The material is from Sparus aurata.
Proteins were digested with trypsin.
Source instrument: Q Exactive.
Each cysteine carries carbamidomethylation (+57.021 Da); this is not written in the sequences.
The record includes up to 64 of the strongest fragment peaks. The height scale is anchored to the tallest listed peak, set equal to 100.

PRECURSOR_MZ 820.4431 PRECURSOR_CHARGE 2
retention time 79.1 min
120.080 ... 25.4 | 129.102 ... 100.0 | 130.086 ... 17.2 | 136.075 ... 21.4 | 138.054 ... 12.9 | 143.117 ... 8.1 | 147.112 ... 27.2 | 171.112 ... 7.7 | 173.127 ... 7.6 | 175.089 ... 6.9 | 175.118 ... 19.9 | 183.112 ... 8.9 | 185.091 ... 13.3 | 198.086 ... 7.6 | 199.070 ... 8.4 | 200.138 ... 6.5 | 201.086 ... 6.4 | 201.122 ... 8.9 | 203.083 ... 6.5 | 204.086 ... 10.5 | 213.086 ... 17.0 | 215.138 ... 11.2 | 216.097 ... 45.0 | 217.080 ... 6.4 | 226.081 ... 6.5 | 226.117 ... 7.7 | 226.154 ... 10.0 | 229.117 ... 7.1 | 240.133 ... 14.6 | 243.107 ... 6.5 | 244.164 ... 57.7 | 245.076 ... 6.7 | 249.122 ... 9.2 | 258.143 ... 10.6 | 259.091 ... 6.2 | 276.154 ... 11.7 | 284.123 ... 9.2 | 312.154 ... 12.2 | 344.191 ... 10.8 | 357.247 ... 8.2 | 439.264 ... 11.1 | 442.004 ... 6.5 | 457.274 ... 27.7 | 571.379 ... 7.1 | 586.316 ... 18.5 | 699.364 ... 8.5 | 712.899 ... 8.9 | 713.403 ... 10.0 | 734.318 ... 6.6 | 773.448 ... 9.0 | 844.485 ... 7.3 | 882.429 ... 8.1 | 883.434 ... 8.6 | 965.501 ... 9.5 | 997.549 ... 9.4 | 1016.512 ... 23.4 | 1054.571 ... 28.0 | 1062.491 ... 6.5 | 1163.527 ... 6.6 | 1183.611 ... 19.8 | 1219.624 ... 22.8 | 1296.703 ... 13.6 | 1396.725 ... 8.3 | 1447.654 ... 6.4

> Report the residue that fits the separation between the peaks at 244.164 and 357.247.
The peaks are 113.083 apart, matching leucine or isoleucine (L/I) with residue mass 113.084.

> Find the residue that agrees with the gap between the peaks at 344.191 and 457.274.
They sit 113.083 apart, and that matches leucine or isoleucine (L/I) (residue mass 113.084).

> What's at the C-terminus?
Residue: lysine (K).

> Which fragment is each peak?
147.112: y1, 244.164: y2, 357.247: y3, 571.379: y5, 997.549: y9, 1054.571: y10, 1183.611: y11, 1296.703: y12, 712.899: y13++, 216.097: b2, 344.191: b3, 457.274: b4, 586.316: b5, 1396.725: b13, 129.102: y1-H2O, 130.086: y1-NH3, 226.154: y2-H2O, 198.086: b2-H2O, 199.070: b2-NH3, 439.264: b4-H2O, 284.123: EGP internal, 312.154: PDV internal, 713.403: y13++ iso1

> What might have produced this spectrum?
1) SQKLEGPDVDLTLPK (90%)

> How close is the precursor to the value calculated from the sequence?
Calc. m/z 820.4487, error -6.8 ppm.

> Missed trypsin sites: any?
1, C-terminal to K3.